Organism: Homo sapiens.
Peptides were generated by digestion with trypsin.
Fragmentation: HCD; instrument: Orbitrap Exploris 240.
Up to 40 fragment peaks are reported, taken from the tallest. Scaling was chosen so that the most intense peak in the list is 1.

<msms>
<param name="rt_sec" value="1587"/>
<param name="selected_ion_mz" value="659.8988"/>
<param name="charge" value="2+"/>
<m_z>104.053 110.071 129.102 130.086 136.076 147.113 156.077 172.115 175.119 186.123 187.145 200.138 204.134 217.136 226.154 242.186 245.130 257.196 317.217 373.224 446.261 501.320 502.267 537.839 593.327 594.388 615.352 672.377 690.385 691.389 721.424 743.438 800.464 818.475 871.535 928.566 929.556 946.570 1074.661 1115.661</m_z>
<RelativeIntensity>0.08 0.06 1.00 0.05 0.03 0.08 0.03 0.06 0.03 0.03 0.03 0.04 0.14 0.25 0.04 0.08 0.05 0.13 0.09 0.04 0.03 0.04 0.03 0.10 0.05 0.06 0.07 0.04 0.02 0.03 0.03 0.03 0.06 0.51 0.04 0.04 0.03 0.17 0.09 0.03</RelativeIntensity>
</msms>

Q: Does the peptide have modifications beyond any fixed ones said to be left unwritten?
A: None.

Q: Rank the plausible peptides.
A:
1. MLKKPKFELGK, probability 0.99

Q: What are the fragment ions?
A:
| m/z | ion |
|---|---|
| 104.05 | M immonium |
| 129.10 | y1-H2O |
| 130.09 | y1-NH3 |
| 147.11 | y1 |
| 186.12 | y2-H2O |
| 204.13 | y2 |
| 217.14 | a2 |
| 226.15 | internal KP |
| 242.19 | internal LK |
| 245.13 | b2 |
| 257.20 | internal KK |
| 317.22 | y3 |
| 373.22 | b3 |
| 446.26 | y4 |
| 501.32 | b4 |
| 502.27 | internal PKFE |
| 537.84 | y9²⁺ |
| 593.33 | y5 |
| 615.35 | internal PKFEL |
| 721.42 | y6 |
| 800.46 | y7-H2O |
| 818.48 | y7 |
| 928.57 | y8-H2O |
| 946.57 | y8 |
| 1074.66 | y9 |
| 1115.66 | b9 |

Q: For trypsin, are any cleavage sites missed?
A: Cleavage was missed after K3 and K6, for a total of 2.

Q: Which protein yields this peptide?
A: Small ribosomal subunit protein eS1 (RPS3A, P61247), residues 217 to 227.

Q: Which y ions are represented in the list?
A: y1, y2, y3, y4, y5, y6, y7, y8 and y9.